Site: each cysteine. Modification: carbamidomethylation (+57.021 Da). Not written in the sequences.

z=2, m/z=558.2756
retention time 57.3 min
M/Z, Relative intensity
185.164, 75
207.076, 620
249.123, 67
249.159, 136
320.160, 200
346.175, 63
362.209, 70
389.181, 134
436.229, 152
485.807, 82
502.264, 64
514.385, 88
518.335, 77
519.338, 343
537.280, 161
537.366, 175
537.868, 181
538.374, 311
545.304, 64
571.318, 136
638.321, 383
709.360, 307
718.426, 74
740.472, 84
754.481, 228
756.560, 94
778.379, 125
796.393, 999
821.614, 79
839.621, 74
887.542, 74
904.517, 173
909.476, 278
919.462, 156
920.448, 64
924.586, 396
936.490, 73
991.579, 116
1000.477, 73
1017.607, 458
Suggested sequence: (+43.01)-YLSATTGFGR [0.99]
PTMs: carbamylation on the N-terminus; Molecular formula: C49H74N14O16; Precursor error: -3.7 ppm; Cleavages seen: 6 of 9; Protein match: 3-keto-steroid reductase/17-beta-hydroxysteroid dehydrogenase 7 (HSD17B7, P56937); Protein's organism: Homo sapiens; Measured neutral mass: 1114.537 Da; Residues the ladder does not order: G7-R10
Fragment matches: y4 436.229, y5 +T 537.280, y6 +T 638.321, y7 +A 709.360, y8 +S 796.393, y9 +L 909.476, b1 +(+43.01)-Y 207.076, b2 +L 320.160, y7-18^2 346.175, y8-18 778.379, b3-18 389.181

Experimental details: Taxon: Homo sapiens. Sample details: strain: BT-474; material: cultured breast cancer cells; extract: full proteome, hydrophilic strong anion exchange fractionation; fraction: 3. Peptides were produced with trypsin as the protease. The fragmentation method was HCD.